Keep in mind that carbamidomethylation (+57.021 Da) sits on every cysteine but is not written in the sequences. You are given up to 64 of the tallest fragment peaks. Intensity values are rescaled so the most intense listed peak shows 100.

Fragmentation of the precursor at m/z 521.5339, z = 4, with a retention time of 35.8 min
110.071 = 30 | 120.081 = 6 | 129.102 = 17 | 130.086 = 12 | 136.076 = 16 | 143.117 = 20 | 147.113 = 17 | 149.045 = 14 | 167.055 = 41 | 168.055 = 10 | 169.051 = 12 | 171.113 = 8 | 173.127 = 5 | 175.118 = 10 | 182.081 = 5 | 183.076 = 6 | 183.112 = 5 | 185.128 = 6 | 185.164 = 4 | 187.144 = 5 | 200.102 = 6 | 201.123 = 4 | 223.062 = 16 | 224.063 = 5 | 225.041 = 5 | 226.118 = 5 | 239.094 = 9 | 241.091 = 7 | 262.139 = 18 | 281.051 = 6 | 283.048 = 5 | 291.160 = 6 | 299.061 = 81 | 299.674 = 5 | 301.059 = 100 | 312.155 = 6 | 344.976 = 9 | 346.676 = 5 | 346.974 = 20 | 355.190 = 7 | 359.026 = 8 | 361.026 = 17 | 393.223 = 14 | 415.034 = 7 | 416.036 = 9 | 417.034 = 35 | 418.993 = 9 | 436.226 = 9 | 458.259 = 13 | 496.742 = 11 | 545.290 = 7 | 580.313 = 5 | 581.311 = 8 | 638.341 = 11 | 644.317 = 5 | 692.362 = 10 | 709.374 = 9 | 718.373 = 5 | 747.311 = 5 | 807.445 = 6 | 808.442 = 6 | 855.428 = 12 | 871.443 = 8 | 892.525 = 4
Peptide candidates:
- AQRPQQVIGLHYFSPVDK (0.99)
Precursor mass error: +2.6 ppm
Bonds covered: 11 of 17
Neutral mass: 2082.106 Da
Residues whose order the peaks leave open: A1-Q2, R3-Q5, I8-L10, P15-V16
Peaks accounted for: Imm-H 110.071, y2 262.139, y1-18 129.102, y1 147.113, Imm-Y 136.076, y4 458.259, y7 855.428, y1-17 130.086, y8^2 496.742, y11^2 638.341, y6 692.362, b6 709.374, b4-17 436.226, b5 581.311, y5 545.290, b6^2 355.190, b5^2 291.160, b7 808.442, int(PVD) 312.155, b2-17 183.076, Imm-F 120.081, b2 200.102, b6-17^2 346.676

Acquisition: enzyme=trypsin. Mass spectrometer Q Exactive, fragmentation HCD.